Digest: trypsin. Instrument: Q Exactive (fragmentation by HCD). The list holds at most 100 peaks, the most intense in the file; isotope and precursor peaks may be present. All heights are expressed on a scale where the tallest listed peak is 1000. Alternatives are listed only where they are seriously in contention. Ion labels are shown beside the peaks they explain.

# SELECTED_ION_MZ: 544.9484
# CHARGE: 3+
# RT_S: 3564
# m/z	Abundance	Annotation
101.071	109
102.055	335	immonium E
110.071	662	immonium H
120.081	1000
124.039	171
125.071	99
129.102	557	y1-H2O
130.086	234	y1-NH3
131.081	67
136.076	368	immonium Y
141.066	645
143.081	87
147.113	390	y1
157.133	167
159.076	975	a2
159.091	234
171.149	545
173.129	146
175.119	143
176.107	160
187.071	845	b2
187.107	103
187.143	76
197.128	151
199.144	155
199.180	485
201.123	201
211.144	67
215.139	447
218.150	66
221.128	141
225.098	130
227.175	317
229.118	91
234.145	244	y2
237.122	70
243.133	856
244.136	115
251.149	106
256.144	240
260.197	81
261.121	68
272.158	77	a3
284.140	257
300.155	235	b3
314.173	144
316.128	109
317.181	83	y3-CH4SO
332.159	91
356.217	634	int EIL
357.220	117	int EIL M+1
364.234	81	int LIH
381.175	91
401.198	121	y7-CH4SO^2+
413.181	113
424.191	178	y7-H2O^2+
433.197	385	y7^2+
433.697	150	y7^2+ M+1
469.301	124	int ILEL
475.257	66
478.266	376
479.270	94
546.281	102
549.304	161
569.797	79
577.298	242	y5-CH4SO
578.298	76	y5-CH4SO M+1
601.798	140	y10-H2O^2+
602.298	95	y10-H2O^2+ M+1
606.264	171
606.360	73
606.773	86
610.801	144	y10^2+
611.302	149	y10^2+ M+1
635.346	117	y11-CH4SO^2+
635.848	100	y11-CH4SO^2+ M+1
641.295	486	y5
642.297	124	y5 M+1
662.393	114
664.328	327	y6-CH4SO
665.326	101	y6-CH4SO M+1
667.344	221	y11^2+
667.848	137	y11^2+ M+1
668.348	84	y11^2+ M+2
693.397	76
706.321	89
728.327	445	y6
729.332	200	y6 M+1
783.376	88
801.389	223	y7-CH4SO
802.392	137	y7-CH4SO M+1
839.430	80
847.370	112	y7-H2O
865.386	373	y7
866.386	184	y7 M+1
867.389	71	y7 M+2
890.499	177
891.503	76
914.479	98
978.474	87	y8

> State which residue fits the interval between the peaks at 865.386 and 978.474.
The residue mass of leucine or isoleucine (L/I) is 113.084, which matches the gap of 113.088.

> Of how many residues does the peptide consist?
Length: 14 residues.

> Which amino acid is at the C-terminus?
The residue is lysine (K).

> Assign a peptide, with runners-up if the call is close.
GEILELIHSPYM(ox)SK (secure)

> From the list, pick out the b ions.
b2 and b3.

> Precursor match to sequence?
Calculated m/z: 544.9482; error: +0.3 ppm.

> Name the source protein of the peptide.
Zinc finger protein ZIPIC (ZIPIC, Q9VAB8), residues 73 to 86.